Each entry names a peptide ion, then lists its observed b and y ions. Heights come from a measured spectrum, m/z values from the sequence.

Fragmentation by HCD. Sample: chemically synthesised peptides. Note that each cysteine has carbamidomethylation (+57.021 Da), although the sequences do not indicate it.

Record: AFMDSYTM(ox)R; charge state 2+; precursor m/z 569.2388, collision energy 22
x:175.119 | rel_int:17 | id:y1
x:219.113 | rel_int:669 | id:b2
x:322.154 | rel_int:21 | id:y2
x:350.153 | rel_int:108 | id:b3
x:423.202 | rel_int:160 | id:y3
x:460.186 | rel_int:497 | id:y7++
x:465.180 | rel_int:87 | id:b4
x:533.720 | rel_int:203 | id:y8++
x:552.212 | rel_int:21 | id:b5
x:586.265 | rel_int:129 | id:y4
x:673.297 | rel_int:321 | id:y5
x:715.276 | rel_int:18 | id:b6
x:788.324 | rel_int:758 | id:y6
x:919.365 | rel_int:999 | id:y7

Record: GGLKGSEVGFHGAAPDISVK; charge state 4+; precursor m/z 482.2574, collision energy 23
x:115.050 | rel_int:20 | id:b2
x:147.113 | rel_int:68 | id:y1
x:223.652 | rel_int:30 | id:y4++
x:228.134 | rel_int:5 | id:b3
x:246.181 | rel_int:34 | id:y2
x:315.166 | rel_int:52 | id:b7++
x:329.692 | rel_int:438 | id:y6++
x:333.213 | rel_int:224 | id:y3
x:356.229 | rel_int:11 | id:b4
x:364.701 | rel_int:16 | id:b8++
x:365.211 | rel_int:15 | id:y7++
x:399.872 | rel_int:6 | id:b13+++
x:400.212 | rel_int:4 | id:y12+++
x:413.251 | rel_int:18 | id:b5
x:433.235 | rel_int:56 | id:y13+++
x:446.297 | rel_int:188 | id:y4
x:476.249 | rel_int:5 | id:y14+++
x:497.769 | rel_int:122 | id:y10++
x:500.283 | rel_int:71 | id:b6
x:535.275 | rel_int:28 | id:b11++
x:560.950 | rel_int:15 | id:b18+++
x:561.324 | rel_int:184 | id:y5
x:563.786 | rel_int:42 | id:b12++
x:566.965 | rel_int:38 | id:y17+++
x:571.304 | rel_int:56 | id:y11++
x:599.304 | rel_int:261 | id:b13++
x:599.814 | rel_int:999 | id:y12++
x:604.660 | rel_int:86 | id:y18+++
x:623.667 | rel_int:28 | id:y19+++
x:629.325 | rel_int:577 | id:b7
x:634.823 | rel_int:744 | id:b14++
x:649.349 | rel_int:297 | id:y13++
x:658.377 | rel_int:158 | id:y6
x:713.870 | rel_int:12 | id:y14++
x:728.394 | rel_int:12 | id:b8
x:729.414 | rel_int:18 | id:y7
x:740.863 | rel_int:361 | id:b16++
x:785.897 | rel_int:26 | id:y16++
x:797.405 | rel_int:12 | id:b17++
x:800.451 | rel_int:14 | id:y8
x:857.473 | rel_int:75 | id:y9
x:932.484 | rel_int:5 | id:b10

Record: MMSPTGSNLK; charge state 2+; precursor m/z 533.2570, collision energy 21
x:147.113 | rel_int:22 | id:y1
x:263.088 | rel_int:516 | id:b2
x:350.120 | rel_int:309 | id:b3
x:358.701 | rel_int:138 | id:y7++
x:402.217 | rel_int:360 | id:y8++
x:467.737 | rel_int:33 | id:y9++
x:518.293 | rel_int:35 | id:y5
x:548.221 | rel_int:6 | id:b5
x:619.341 | rel_int:39 | id:y6
x:716.394 | rel_int:554 | id:y7
x:803.426 | rel_int:999 | id:y8
x:919.401 | rel_int:6 | id:b9
x:934.466 | rel_int:145 | id:y9

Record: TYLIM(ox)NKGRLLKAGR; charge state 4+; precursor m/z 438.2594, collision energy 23
x:152.092 | rel_int:1 | id:y3++
x:175.119 | rel_int:2 | id:y1
x:216.140 | rel_int:1 | id:y4++
x:232.140 | rel_int:1 | id:y2
x:265.118 | rel_int:78 | id:b2
x:272.682 | rel_int:1 | id:y5++
x:303.178 | rel_int:3 | id:y3
x:371.572 | rel_int:1 | id:y10+++
x:378.202 | rel_int:7 | id:b3
x:420.584 | rel_int:27 | id:y11+++
x:431.272 | rel_int:5 | id:y4
x:435.785 | rel_int:11 | id:y8++
x:458.278 | rel_int:146 | id:y12+++
x:495.973 | rel_int:999 | id:y13+++
x:499.833 | rel_int:4 | id:y9++
x:550.328 | rel_int:206 | id:y14+++
x:556.854 | rel_int:11 | id:y10++
x:630.372 | rel_int:29 | id:y11++
x:657.441 | rel_int:1 | id:y6
x:686.914 | rel_int:9 | id:y12++

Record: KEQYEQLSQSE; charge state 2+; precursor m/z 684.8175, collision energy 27
x:148.060 | rel_int:310 | id:y1
x:235.092 | rel_int:999 | id:y2
x:258.145 | rel_int:39 | id:b2
x:363.151 | rel_int:157 | id:y3
x:386.203 | rel_int:106 | id:b3
x:403.688 | rel_int:122 | id:b6++
x:450.183 | rel_int:181 | id:y4
x:460.230 | rel_int:100 | id:b7++
x:503.746 | rel_int:120 | id:b8++
x:549.267 | rel_int:96 | id:b4
x:563.267 | rel_int:94 | id:y5
x:567.775 | rel_int:44 | id:b9++
x:611.291 | rel_int:252 | id:b10++
x:678.309 | rel_int:205 | id:b5
x:691.326 | rel_int:76 | id:y6
x:806.368 | rel_int:404 | id:b6
x:919.452 | rel_int:605 | id:b7
x:1006.484 | rel_int:334 | id:b8
x:1134.543 | rel_int:337 | id:b9
x:1221.575 | rel_int:45 | id:b10

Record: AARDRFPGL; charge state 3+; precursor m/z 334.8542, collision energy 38
x:132.102 | rel_int:174 | id:y1
x:143.081 | rel_int:51 | id:b2
x:189.123 | rel_int:13 | id:y2
x:285.659 | rel_int:999 | id:b5++
x:299.183 | rel_int:43 | id:b3
x:359.193 | rel_int:51 | id:b6++
x:407.720 | rel_int:53 | id:b7++
x:414.210 | rel_int:136 | id:b4
x:436.230 | rel_int:40 | id:b8++
x:570.311 | rel_int:24 | id:b5
x:704.373 | rel_int:14 | id:y6

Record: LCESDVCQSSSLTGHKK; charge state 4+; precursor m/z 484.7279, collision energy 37
x:147.113 | rel_int:788 | id:y1
x:274.122 | rel_int:831 | id:b2
x:275.208 | rel_int:393 | id:y2
x:285.672 | rel_int:84 | id:y5++
x:403.165 | rel_int:355 | id:b3
x:412.267 | rel_int:164 | id:y3
x:429.246 | rel_int:327 | id:y8++
x:469.288 | rel_int:539 | id:y4
x:472.762 | rel_int:328 | id:y9++
x:490.197 | rel_int:145 | id:b4
x:570.336 | rel_int:999 | id:y5
x:605.224 | rel_int:975 | id:b5
x:616.806 | rel_int:162 | id:y11++
x:683.420 | rel_int:439 | id:y6
x:770.452 | rel_int:495 | id:y7
x:857.484 | rel_int:431 | id:y8
x:944.516 | rel_int:469 | id:y9